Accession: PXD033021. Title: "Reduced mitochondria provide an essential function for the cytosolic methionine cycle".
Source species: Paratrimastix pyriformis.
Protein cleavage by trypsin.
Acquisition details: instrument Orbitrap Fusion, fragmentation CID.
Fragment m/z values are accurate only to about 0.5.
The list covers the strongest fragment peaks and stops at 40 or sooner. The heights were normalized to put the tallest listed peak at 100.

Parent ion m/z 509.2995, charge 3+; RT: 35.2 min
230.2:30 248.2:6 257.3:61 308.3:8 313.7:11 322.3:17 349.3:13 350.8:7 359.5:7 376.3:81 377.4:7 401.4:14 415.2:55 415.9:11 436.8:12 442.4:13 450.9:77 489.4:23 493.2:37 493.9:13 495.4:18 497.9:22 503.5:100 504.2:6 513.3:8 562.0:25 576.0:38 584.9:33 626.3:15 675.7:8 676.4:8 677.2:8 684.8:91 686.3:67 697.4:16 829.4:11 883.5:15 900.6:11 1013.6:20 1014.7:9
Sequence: (+229.16)-RQEGEALHK(+229.16)
Estimated confidence: very high
Calculated monoisotopic mass: 1524.8778 Da; Error: -0.8 ppm; Intensity explained: 61%; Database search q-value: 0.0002
Assigned peaks: 257.3 y(2)^2 | 313.7 y(3)^2 | 322.3 b(3)^2 | 349.3 y(4)^2 | 350.8 b(4)^2 | 376.3 y(1) | 377.4 y(1) isotope | 415.2 b(5)^2 | 442.4 y(6)^2 | 450.9 b(6)^2 | 495.4 y(2)-18 | 497.9 y(7)-18^2 | 503.5 prec-18^3 | 513.3 y(2) | 576.0 b(8)^2 | 626.3 y(3) | 697.4 y(4) | 829.4 b(5) | 883.5 y(6) | 900.6 b(6) | 1013.6 b(7) | 1014.7 b(7) isotope